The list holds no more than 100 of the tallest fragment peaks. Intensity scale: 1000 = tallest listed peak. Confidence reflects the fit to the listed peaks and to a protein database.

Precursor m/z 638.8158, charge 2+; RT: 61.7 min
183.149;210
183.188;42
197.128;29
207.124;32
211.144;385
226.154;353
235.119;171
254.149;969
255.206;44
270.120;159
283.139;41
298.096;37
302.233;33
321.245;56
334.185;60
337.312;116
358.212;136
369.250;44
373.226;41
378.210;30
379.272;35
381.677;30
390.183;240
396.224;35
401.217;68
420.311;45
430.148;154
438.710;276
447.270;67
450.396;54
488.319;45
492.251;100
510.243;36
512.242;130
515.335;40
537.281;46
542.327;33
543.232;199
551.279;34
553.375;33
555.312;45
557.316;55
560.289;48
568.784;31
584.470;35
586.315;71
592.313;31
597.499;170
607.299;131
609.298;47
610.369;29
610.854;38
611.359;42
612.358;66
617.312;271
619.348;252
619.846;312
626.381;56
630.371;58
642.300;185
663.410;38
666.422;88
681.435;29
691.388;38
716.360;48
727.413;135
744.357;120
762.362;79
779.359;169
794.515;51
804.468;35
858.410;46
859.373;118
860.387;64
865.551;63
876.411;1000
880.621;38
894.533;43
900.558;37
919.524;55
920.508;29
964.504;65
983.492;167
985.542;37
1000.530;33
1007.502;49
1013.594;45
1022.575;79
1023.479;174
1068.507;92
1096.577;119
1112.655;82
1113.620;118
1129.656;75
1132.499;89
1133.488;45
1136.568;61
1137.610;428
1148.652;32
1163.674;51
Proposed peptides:
1. [Carbamyl]-PLFPHVLC[Carbamidomethyl]HN (99%)
Modifications: carbamylation on the N-terminus and carbamidomethylation on C8
Elemental formula: C58H85N17O14S
Monoisotopic mass: 1275.6183 Da
Intensity explained: 49%
Cleavages seen: 8 of 9
Organism: Homo sapiens
Fragment ions:
207.124	int PH-28
226.154	a2
235.119	int PH
254.149	b2
270.120	y2
298.096	int C[Carbamidomethyl]H
334.185	int PHV
358.212	int LFP
373.226	a3
390.183	y6^2
401.217	b3
430.148	y3
438.710	y7^2
447.270	int PHVL
510.243	int HVLC[Carbamidomethyl]
512.242	y8^2
543.232	y4
568.784	y9^2
607.299	int PHVLC[Carbamidomethyl]
617.312	b5-18
642.300	y5
744.357	int PHVLC[Carbamidomethyl]H
779.359	y6
876.411	y7
1007.502	b8
1023.479	y8
1136.568	y9

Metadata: Species sampled: Homo sapiens. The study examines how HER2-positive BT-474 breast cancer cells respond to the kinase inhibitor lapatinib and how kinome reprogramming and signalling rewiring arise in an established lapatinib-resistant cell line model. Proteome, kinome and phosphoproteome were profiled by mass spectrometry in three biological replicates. The sample: strain: BT-474; material: cultured breast cancer cells; extract: full proteome, hydrophilic strong anion exchange fractionation; fraction: 7. Fragmentation = HCD.